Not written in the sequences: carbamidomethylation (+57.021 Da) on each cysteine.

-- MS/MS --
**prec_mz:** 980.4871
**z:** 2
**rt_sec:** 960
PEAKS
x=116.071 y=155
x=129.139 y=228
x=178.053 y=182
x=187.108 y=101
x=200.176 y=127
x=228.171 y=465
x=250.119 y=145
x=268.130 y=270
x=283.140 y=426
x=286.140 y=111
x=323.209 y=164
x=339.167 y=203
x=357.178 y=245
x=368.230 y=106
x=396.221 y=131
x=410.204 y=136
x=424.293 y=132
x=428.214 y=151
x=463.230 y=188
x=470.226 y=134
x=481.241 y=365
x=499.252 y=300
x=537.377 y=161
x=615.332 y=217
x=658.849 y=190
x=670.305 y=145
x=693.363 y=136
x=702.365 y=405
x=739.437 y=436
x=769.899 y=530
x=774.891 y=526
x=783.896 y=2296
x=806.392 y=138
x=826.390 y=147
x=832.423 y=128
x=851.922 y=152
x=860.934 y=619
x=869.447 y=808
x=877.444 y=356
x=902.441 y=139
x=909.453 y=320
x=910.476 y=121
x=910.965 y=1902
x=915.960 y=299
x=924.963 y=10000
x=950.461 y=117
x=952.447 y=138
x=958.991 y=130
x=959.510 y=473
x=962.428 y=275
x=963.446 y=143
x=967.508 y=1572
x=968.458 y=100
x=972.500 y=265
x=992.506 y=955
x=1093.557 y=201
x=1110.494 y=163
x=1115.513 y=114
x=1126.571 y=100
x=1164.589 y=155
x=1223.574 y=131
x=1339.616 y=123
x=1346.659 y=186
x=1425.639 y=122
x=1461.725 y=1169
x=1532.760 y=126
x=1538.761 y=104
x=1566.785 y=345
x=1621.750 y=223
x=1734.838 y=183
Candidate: AAPSTAPAEATPPKPGEAEAP [almost certain]
Modifications: none
Elemental formula: C85H134N22O31
Monoisotopic mass: 1958.9585 Da
Intensity explained: 16%
Cleavages seen: 9 of 20
Measured neutral mass: 1958.960 Da
Order not shown by the fragments: P3-T5, P7-E9, P12-K14, P15-E19
Peak assignments: y(15) = 1461.725; y(10) = 992.506; b(6)-H2O = 481.241; y(9)-H2O = 877.444; y(19)^2 = 909.453; b(6) = 499.252; y(11) = 1093.557; y(14)-H2O = 1346.659; y(1) = 116.071; y(12) = 1164.589; y(18)-H2O^2 = 851.922; b(5) = 428.214; y(7) = 670.305; b(5)-H2O = 410.204; y(16) = 1532.760; b(11)-H2O = 950.461; y(2) = 187.108

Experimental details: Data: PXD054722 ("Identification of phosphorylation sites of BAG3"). The sample was prepared from Homo sapiens. Recorded for this sample: strain: HEK293; material: cells; genotype: BAG3-FLAG + CaMKIIδ(D-S)-Myc overexpression; extract: anti-FLAG immunoprecipitate, BAG3 gel band, trypsin digest. Cleaved with trypsin. Spectra from Q Exactive, fragmentation method HCD.